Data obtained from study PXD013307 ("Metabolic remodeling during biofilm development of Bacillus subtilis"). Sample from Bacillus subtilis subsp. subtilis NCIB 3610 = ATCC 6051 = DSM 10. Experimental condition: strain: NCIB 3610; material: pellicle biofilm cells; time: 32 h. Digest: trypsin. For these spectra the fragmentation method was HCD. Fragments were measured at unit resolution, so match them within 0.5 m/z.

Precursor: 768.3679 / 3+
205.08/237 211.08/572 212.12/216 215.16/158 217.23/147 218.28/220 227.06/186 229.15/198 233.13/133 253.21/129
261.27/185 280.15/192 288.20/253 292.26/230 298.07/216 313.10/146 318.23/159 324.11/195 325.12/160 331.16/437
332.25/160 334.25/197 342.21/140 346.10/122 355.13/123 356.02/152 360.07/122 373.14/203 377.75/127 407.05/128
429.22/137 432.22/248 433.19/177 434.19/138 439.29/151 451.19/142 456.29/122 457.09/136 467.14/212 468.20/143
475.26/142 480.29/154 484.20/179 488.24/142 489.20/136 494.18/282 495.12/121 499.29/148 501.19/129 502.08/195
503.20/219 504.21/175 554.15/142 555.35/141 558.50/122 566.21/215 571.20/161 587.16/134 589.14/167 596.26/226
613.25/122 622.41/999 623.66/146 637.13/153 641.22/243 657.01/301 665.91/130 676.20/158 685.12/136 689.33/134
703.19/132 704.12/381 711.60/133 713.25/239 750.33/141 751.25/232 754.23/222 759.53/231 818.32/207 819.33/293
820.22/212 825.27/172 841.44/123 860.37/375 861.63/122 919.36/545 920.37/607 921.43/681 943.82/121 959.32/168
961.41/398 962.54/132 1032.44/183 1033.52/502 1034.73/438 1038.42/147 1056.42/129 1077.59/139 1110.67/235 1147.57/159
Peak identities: y3 at 331.16, y4 at 494.18, y5 at 641.22, y6 at 754.23, y7 at 825.27, y10 at 1056.42, y12^2+ at 637.13, y17^2+ at 919.36, b2 at 215.16, b4 at 467.14, b5 at 566.21, b6 at 713.25, b7 at 860.37, b8^2+ at 480.29, y3-H2O or b3-NH3 at 313.10, y4 isotope at 495.12
Proposed peptides:
* TIDHVFFVAC[Carbamidomethyl]GGSSAIM[Oxidation]YPSK (prob. 0.99)
Formula: C103H155N25O31S2; Cleavages seen: 13 of 20; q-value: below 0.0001; Protein match: Fructosamine deglycase FrlB (frlB, O32157); Organism: Bacillus subtilis; Order not shown by the fragments: T1-I2, D3-H4, C10-G11, G12-S14, P19-K21